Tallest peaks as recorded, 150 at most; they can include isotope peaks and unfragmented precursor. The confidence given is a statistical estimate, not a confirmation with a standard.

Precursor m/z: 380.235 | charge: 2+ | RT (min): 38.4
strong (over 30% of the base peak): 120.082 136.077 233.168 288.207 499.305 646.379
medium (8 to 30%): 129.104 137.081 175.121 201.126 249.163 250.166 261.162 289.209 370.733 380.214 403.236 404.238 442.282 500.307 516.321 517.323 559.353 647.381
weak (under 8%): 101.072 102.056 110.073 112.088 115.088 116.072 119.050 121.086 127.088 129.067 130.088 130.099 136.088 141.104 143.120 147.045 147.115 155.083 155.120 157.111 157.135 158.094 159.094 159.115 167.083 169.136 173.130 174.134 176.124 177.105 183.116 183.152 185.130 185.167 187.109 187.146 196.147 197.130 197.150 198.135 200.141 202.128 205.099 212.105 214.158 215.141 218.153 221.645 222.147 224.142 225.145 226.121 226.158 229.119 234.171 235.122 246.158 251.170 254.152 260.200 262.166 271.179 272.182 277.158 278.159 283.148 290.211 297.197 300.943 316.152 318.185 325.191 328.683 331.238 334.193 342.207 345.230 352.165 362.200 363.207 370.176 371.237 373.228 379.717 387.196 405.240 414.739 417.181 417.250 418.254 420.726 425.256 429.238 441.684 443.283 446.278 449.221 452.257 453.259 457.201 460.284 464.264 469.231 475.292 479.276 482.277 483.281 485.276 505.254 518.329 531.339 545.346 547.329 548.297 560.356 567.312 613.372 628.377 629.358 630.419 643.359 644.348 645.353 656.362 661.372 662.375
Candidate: IFGPVAR, 99%
Modifications: none | Monoisotopic mass: 758.4439 Da | Share of listed intensity explained: 47% | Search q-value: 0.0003
Ions assigned:
- 112.088: Imm-R-NH3
- 120.082: Imm-F
- 121.086: Imm-F M+1
- 127.088: int GP-CO
- 155.083: int GP
- 157.111: y1-H2O
- 158.094: y1-NH3
- 169.136: int PV-CO
- 175.121: y1
- 176.124: y1 M+1
- 177.105: int FG-CO
- 197.130: int PV
- 198.135: int PV M+1
- 205.099: int FG
- 221.645: y4(2+)
- 222.147: y4(2+) M+1
- 233.168: a2
- 234.171: a2 M+1
- 246.158: y2
- 254.152: int GPV
- 261.162: b2
- 262.166: b2 M+1
- 318.185: b3
- 325.191: int GPVA
- 345.230: y3
- 425.256: y4-NH3
- 442.282: y4
- 443.283: y4 M+1
- 482.277: y5-NH3
- 483.281: y5-NH3 M+1
- 499.305: y5
- 500.307: y5 M+1
- 646.379: y6
- 647.381: y6 M+1

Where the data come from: Recorded for this sample: material: bacterial cells; medium: meat simulation medium; time: exponential growth phase. Protease for the digest: trypsin. The measurements used Q Exactive HF-X as the mass spectrometer and HCD for fragmentation.